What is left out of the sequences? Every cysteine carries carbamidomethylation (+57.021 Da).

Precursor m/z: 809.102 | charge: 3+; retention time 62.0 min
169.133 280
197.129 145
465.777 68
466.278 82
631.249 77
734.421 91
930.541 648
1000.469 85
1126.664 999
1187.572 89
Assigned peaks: [(169.133, "internal PV-CO"), (197.129, "internal PV"), (465.777, "y8++"), (734.421, "y6"), (930.541, "y8"), (1000.469, "b10"), (1126.664, "y10")]
Candidate peptides:
1. QVGAETQTQGWLPVPVIEFVAR [0.60]
2. something else [0.40]
Precursor neutral mass: 2424.284 Da

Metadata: Recorded for this sample: organism: biofilm bacterial community (Sphingomonas, Caulobacter, Acidovorax); material: biofilm scraped from pool wall; setting: storage pool for radioactive materials in a nuclear facility. The peptides result from digestion with trypsin. Source instrument: Q Exactive HF.